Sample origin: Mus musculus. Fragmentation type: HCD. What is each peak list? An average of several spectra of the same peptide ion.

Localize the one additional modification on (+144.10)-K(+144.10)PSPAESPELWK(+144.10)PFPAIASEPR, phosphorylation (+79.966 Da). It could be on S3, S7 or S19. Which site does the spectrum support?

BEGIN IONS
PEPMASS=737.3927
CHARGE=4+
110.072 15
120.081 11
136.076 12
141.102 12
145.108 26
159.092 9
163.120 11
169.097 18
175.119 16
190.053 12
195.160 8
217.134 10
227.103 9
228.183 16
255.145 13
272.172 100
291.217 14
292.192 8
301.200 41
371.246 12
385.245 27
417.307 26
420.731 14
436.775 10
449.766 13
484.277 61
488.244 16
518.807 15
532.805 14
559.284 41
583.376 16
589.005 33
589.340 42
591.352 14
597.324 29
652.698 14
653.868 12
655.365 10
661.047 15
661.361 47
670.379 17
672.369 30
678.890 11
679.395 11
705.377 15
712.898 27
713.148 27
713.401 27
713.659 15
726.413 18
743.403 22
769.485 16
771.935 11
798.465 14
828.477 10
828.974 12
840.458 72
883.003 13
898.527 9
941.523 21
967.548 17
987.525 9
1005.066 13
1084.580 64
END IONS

Site: S7. Peptide: (+144.10)-K(+144.10)PSPAES(+79.97)PELWK(+144.10)PFPAIASEPR. Modification at S7 explains b(3)^2 at 301.200, b(5)^2 at 385.245 and b(5) at 769.485; modification at S3 does not. S7 fits y(5) at 559.284, y(8) at 840.458 and y(10) at 1084.580; the alternative, S19, fails to.

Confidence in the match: 0.99
Matched peaks:
ion	m/z
imm F	120.081
internal PA-28	141.102
intact tag	145.108
imm W	159.092
internal PA	169.097
y(1)	175.119
internal PE	227.103
y(2)-17	255.145
y(2)	272.172
b(3)-18^2	292.192
b(3)^2	301.200
b(5)^2	385.245
b(1)	417.307
y(8)^2	420.731
b(6)^2	449.766
b(7)-98^2	484.277
y(4)	488.244
b(8)-98^2	532.805
y(5)	559.284
b(3)-18	583.376
b(9)-98^2	597.324
b(10)-98^2	653.868
y(11)-17^2	670.379
y(6)	672.369
y(11)^2	678.890
y(11)^2 iso1	679.395
precursor-98^4	712.898
precursor-98^4 iso1	713.148
precursor-98^4 iso2	713.401
precursor-98^4 iso3	713.659
y(7)	743.403
b(5)	769.485
y(12)^2	771.935
internal PELWK(+144.10)	798.465
y(13)^2	828.477
y(13)^2 iso1	828.974
y(8)	840.458
b(12)-98^2	883.003
b(6)	898.527
y(15)^2	941.523
b(7)-98	967.548
y(9)	987.525
b(14)-98^2	1005.066
y(10)	1084.580